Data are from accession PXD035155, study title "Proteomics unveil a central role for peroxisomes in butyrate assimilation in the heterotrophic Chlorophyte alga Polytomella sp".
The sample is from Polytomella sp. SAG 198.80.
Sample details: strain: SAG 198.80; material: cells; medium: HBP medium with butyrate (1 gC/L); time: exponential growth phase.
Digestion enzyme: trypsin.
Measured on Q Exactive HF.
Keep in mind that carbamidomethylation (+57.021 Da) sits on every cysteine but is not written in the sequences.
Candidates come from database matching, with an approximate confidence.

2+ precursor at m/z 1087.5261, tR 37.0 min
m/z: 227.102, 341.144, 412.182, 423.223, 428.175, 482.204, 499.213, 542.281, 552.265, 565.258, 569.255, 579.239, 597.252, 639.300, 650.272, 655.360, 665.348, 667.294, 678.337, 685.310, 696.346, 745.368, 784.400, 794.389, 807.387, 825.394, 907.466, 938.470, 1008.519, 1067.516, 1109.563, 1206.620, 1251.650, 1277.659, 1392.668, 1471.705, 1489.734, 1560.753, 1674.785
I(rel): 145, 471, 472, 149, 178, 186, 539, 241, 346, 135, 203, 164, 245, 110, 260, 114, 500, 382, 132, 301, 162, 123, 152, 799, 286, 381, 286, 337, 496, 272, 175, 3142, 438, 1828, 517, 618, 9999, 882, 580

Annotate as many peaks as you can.
227.102 = int(PE), 341.144 = int(PEN), 412.182 = int(PENA), 423.223 = y3, 428.175 = int(SPEN), 542.281 = int(PTTIE), 552.265 = y4, 597.252 = b6-NH3, 655.360 = int(PTTIEI), 665.348 = y5, 667.294 = b7-H2O, 685.310 = b7, 745.368 = y13^2, 794.389 = y6, 907.466 = y7, 1008.519 = y8, 1109.563 = y9, 1206.620 = y10, 1277.659 = y11, 1392.668 = y12, 1471.705 = y13-H2O, 1489.734 = y13, 1560.753 = y14, 1674.785 = y15

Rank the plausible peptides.
SVSPENAPDAPTTIEIEFEK (confidence 99%)